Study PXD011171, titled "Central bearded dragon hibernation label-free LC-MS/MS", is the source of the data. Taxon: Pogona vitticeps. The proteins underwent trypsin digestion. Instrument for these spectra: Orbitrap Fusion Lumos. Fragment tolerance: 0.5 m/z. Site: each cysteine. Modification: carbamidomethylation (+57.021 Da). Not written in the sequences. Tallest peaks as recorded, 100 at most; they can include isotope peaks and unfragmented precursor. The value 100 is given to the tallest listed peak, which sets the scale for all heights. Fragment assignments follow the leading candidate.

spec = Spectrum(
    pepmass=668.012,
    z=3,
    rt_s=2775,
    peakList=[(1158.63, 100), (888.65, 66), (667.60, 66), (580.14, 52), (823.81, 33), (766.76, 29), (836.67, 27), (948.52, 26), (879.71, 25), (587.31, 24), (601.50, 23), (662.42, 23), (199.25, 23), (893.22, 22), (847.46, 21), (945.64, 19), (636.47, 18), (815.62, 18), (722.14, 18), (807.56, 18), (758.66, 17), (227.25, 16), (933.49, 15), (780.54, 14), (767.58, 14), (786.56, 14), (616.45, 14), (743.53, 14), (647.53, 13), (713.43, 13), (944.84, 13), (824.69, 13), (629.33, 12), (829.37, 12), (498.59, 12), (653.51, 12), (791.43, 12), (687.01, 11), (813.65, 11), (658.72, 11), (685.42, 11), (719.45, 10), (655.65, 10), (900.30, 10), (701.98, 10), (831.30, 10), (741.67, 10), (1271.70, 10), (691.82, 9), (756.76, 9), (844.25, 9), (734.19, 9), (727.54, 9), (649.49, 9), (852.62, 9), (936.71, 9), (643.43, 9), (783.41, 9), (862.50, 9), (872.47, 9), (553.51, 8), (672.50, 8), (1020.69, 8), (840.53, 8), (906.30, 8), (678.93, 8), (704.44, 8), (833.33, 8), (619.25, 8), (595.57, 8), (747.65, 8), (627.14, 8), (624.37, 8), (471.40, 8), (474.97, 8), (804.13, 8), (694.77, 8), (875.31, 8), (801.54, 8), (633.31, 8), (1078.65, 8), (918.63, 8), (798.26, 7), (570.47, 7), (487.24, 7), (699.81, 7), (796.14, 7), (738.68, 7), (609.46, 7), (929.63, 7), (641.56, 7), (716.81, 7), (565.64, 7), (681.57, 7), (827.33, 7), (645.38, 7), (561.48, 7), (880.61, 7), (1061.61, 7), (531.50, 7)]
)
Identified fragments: {"847.46": "y7", "948.52": "y8 +T", "474.97": "y8(2+)", "1061.61": "y9 +I", "531.50": "y9(2+)", "1158.63": "y10 +P", "580.14": "y10(2+)", "1271.70": "y11 +L", "636.47": "y11(2+)", "687.01": "y12(2+) +T", "823.81": "y14(2+) +NC", "888.65": "y15(2+) +E", "227.25": "b2 +IL", "471.40": "b8(2+)", "645.38": "y5-17", "199.25": "a2"}
Matches:
* ILENCTLPITGKNCVNR (firm, 99%)
Mods: only the fixed ones
Elemental formula: C83H144N26O27S2
Intensity explained: 29%
Backbone bonds with an ion: 8 of 16
Order not shown by the fragments: N4-C5, G11-R17